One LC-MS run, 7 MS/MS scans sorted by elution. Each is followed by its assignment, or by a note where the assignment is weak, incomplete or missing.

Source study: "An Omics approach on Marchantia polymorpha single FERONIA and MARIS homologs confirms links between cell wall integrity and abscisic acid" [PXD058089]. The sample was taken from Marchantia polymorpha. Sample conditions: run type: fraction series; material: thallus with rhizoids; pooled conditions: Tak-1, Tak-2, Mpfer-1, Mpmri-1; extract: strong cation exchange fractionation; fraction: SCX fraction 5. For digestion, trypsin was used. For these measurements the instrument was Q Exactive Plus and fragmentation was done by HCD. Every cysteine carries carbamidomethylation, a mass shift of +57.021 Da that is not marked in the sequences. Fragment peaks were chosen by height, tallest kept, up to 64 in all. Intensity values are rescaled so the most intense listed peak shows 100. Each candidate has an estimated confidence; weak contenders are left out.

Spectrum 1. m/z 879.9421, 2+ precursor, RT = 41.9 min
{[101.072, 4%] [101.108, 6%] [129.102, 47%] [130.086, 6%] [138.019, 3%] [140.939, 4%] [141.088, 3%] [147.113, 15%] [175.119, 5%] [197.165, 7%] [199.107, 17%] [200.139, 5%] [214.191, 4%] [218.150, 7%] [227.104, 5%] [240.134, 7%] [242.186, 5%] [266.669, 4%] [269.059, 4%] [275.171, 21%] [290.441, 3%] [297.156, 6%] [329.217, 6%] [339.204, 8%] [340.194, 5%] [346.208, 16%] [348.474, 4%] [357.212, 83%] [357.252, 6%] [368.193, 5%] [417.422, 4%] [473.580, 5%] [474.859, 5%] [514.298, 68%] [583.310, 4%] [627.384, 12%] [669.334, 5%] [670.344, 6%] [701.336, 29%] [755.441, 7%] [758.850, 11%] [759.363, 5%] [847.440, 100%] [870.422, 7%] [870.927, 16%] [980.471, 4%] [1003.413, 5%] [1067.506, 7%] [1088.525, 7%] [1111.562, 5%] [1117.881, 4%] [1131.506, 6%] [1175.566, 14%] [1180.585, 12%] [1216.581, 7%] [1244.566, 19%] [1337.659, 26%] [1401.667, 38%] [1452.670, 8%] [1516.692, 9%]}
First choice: KIDPESGM[Oxidation]EQLPAAGAK picked at isotope +1 (99%)
Calculated monoisotopic mass: 1756.8666 Da | Cleavages seen: 11 of 16
Annotation: y1+ = 147.113, y2+ = 218.150, y3+ = 275.171, y4+ = 346.208, y6+ = 514.298, y7+ = 627.384, y8+ = 755.441, y12+ = 1175.566, y14+ = 1401.667, y14++ = 701.336, y15+ = 1516.692, y15++ = 758.850, b2+ = 242.186, b3+ = 357.212, b5+ = 583.310, b6+ = 670.344, b10+ = 1131.506, y1-H2O+ = 129.102, y1-NH3+ = 130.086, y2-H2O+ = 200.139, y14-CH4SO++ = 669.334, b3-H2O+ = 339.204, b10-CH4SO+ = 1067.506, b11-CH4SO+ = 1180.585, a1+ = 101.108, a2+ = 214.191, a3+ = 329.217, p-CH4SO++ = 847.440, p-NH3++ = 870.927, internal PE-CO = 199.107, internal PE = 227.104, internal PAA = 240.134, internal PAAG = 297.156, internal PAAGA = 368.193

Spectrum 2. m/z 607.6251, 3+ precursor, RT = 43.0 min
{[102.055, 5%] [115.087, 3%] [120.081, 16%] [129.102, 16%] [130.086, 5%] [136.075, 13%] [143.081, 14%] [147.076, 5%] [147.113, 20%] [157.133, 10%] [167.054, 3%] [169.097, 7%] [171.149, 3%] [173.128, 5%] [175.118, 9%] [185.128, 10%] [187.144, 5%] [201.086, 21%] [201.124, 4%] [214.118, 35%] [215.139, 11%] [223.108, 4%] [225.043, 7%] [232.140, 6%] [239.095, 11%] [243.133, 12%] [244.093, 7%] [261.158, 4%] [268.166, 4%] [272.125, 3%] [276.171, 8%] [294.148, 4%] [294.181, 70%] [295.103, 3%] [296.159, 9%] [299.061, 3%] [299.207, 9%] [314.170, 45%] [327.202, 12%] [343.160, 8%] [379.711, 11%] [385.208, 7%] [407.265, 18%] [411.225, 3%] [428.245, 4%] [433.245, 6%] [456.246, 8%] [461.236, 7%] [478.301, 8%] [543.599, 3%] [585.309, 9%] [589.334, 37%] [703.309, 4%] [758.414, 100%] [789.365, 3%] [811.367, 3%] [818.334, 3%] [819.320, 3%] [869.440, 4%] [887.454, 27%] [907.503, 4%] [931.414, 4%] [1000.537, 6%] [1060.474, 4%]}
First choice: IEEM[Oxidation]LKEIDQNNDGR picked at isotope +1 (70%); or anything else (30%)
Annotation: y1+ = 175.118, y2+ = 232.140, y6+ = 703.309, y7+ = 818.334, y8+ = 931.414, y9+ = 1060.474, y13++ = 789.365, b2+ = 243.133, a2+ = 215.139, immonium E = 102.055

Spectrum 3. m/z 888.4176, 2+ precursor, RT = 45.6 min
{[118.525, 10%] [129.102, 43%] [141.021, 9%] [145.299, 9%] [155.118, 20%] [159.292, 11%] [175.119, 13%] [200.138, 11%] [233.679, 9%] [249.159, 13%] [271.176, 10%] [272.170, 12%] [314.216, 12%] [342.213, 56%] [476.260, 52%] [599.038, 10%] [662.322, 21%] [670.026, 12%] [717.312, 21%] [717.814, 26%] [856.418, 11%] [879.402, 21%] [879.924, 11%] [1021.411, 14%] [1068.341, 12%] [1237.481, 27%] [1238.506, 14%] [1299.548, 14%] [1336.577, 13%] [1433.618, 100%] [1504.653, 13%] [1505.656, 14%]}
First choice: KAAAPVSEDEDADGFPR picked at isotope +1 (99%)
Calculated monoisotopic mass: 1773.8170 Da | Cleavages seen: 10 of 16
Annotation: y1+ = 175.119, y2+ = 272.170, y4+ = 476.260, y6+ = 662.322, y9+ = 1021.411, y11+ = 1237.481, y12+ = 1336.577, y13+ = 1433.618, y13++ = 717.312, y14+ = 1504.653, b2+ = 200.138, b3+ = 271.176, b4+ = 342.213, b13+ = 1299.548, a4+ = 314.216, p-NH3++ = 879.402, y13++ isotope = 717.814, y14+ isotope = 1505.656

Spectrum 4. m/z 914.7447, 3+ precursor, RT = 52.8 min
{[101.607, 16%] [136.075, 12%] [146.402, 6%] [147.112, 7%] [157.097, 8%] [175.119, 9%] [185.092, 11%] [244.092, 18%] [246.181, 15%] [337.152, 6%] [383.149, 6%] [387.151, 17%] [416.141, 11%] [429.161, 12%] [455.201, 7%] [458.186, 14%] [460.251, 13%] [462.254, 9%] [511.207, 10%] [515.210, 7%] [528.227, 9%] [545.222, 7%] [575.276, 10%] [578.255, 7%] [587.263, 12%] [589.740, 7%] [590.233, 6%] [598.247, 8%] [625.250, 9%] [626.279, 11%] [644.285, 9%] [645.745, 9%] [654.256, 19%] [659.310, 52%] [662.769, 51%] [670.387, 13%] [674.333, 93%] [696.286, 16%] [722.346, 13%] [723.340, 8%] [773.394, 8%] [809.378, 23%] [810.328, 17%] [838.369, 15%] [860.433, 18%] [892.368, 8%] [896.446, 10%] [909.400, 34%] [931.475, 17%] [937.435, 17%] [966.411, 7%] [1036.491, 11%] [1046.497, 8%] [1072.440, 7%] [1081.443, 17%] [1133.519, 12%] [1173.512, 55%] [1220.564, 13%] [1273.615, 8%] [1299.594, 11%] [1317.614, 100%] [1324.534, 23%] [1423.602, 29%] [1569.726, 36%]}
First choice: NMHQNANVGDNEVPSSDASVPDTDVK picked at isotope +2 (99%)
Calculated monoisotopic mass: 2739.2042 Da | Cleavages seen: 21 of 25
Annotation: y1+ = 147.112, y2+ = 246.181, y4+ = 462.254, y6+ = 674.333, y7+ = 773.394, y8+ = 860.433, y9+ = 931.475, y10+ = 1046.497, y11+ = 1133.519, y12+ = 1220.564, y13+ = 1317.614, y13++ = 659.310, b3+ = 383.149, b4+ = 511.207, b5+ = 625.250, b6+ = 696.286, b7+ = 810.328, b8+ = 909.400, b8++ = 455.201, b9+ = 966.411, b10+ = 1081.443, b11++ = 598.247, b12+ = 1324.534, b12++ = 662.769, b13+ = 1423.602, y13-H2O+ = 1299.594, b8-NH3+ = 892.368, b11-NH3++ = 589.740, b12-NH3++ = 654.256, internal VG = 157.097, internal PS = 185.092, internal NE = 244.092, internal PSSD = 387.151, internal GDNE = 416.141, internal PDTD = 429.161, internal DNEV = 458.186, internal PDTDV = 528.227, internal PSSDAS = 545.222

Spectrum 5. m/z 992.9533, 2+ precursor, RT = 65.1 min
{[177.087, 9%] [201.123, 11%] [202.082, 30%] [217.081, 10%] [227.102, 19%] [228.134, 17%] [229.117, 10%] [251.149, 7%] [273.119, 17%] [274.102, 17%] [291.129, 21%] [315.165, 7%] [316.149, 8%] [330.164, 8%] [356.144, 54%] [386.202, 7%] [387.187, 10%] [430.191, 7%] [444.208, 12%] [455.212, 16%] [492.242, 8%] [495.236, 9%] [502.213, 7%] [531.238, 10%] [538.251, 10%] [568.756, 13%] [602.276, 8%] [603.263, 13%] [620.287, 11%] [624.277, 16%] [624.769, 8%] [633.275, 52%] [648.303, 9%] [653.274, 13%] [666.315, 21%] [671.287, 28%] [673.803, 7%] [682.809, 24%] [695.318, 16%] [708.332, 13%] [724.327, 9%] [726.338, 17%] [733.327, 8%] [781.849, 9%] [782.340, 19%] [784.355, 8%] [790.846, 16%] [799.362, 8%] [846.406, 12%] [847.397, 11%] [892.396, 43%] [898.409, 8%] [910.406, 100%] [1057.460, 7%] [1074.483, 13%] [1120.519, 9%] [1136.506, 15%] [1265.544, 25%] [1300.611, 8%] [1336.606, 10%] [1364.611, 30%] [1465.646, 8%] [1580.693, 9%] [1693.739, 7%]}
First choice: M[Oxidation]PHLEASQPEEVTDLNSA picked at isotope +1 (90%)
Calculated monoisotopic mass: 1982.8891 Da | Cleavages seen: 12 of 17
Annotation: y2+ = 177.087, y3+ = 291.129, y6+ = 620.287, y10+ = 1074.483, b4+ = 495.236, b5+ = 624.277, b6+ = 695.318, b7+ = 782.340, b8+ = 910.406, b10+ = 1136.506, b10++ = 568.756, b11+ = 1265.544, b11++ = 633.275, b12+ = 1364.611, b12++ = 682.809, b13+ = 1465.646, b13++ = 733.327, b14+ = 1580.693, b14++ = 790.846, b15++ = 847.397, y3-H2O+ = 273.119, y3-NH3+ = 274.102, y4-H2O+ = 386.202, y4-NH3+ = 387.187, y5-NH3+ = 502.213, y6-H2O+ = 602.276, y6-NH3+ = 603.263, y10-NH3+ = 1057.460, b8-CH4SO+ = 846.406, b8-H2O+ = 892.396, b11-NH3++ = 624.769, b12-CH4SO+ = 1300.611, b12-H2O++ = 673.803, b13-H2O++ = 724.327, b14-H2O++ = 781.849, internal VT = 201.123, internal NS = 202.082, internal TD = 217.081, internal PE = 227.102, internal LN = 228.134, internal EV = 229.117, internal HL = 251.149, internal LNS = 315.165, internal VTD = 316.149, internal EVT = 330.164, internal PEE = 356.144, internal DLNS = 430.191, internal TDLN = 444.208, internal PEEV = 455.212, internal PEEVTD = 671.287

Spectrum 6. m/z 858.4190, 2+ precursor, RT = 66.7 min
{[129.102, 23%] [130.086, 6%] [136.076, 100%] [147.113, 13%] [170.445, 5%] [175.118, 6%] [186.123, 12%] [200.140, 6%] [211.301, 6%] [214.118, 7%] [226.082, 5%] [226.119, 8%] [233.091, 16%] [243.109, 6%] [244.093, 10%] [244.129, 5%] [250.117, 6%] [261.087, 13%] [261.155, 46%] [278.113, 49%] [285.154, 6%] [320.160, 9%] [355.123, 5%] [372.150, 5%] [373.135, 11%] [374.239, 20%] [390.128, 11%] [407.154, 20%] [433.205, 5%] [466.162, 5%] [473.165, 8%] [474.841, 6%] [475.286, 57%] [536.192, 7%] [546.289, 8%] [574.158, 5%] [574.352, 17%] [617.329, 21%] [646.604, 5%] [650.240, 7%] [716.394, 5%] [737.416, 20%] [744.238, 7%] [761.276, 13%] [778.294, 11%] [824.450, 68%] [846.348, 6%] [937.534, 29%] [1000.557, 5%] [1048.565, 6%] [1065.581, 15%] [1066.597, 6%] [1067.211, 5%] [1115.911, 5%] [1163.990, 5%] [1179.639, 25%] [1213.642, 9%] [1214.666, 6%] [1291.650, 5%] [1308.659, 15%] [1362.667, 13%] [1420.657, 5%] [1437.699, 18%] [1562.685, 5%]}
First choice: YNEENQISYVTLNK picked at isotope +1 (99%)
Calculated monoisotopic mass: 1713.8210 Da | Cleavages seen: 12 of 13
Annotation: y1+ = 147.113, y2+ = 261.155, y3+ = 374.239, y4+ = 475.286, y5+ = 574.352, y6+ = 737.416, y7+ = 824.450, y8+ = 937.534, y9+ = 1065.581, y10+ = 1179.639, y11+ = 1308.659, y12+ = 1437.699, b2+ = 278.113, b3+ = 407.154, b4+ = 536.192, b5+ = 650.240, b6+ = 778.294, y1-H2O+ = 129.102, y1-NH3+ = 130.086, y2-NH3+ = 244.129, y9-NH3+ = 1048.565, y11-NH3+ = 1291.650, b2-NH3+ = 261.087, b3-NH3+ = 390.128, b6-NH3+ = 761.276, a2+ = 250.117, internal NE-H2O = 226.082, internal NQ = 243.109, internal NE = 244.093, internal NEE-H2O = 355.123, internal ENQ = 372.150, internal NEE = 373.135, immonium Y = 136.076

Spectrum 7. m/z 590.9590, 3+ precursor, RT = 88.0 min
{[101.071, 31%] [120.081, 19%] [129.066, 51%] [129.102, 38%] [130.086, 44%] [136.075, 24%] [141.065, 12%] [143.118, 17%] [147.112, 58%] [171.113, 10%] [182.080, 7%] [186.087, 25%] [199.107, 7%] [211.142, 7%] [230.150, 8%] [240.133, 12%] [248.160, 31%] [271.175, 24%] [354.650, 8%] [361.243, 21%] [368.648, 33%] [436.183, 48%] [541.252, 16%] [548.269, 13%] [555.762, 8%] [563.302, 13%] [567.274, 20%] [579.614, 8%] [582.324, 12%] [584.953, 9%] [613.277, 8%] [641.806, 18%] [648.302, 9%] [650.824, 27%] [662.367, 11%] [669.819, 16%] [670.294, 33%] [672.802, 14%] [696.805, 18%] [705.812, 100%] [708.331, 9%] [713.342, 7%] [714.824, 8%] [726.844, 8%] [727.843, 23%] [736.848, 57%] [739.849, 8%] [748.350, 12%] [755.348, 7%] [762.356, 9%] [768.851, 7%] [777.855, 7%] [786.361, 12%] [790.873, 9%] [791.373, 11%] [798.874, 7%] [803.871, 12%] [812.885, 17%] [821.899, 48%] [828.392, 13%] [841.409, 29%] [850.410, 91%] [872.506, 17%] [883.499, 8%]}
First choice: AGGLGDLNYPLVSDLTK with a calcium ion in place of two protons (+37.947 Da) (unlocalised) (90%)
Annotation: y1+ = 147.112, y2+ = 248.160, y3+ = 361.243, y5+ = 563.302, y6+ = 662.367, y8+ = 872.506, y12++ = 708.331, y13++ = 736.848, y15++ = 821.899, y15+++ = 548.269, y16++ = 850.410, y16+++ = 567.274, b2+ = 129.066, b3+ = 186.087, y1-H2O+ = 129.102, y1-NH3+ = 130.086, y2-H2O+ = 230.150, y13-H2O++ = 727.843, y16-H2O++ = 841.409, a2+ = 101.071, p-H2O+++ = 584.953, internal GL-CO = 143.118, internal GL = 171.113, internal PL = 211.142, immonium Y = 136.075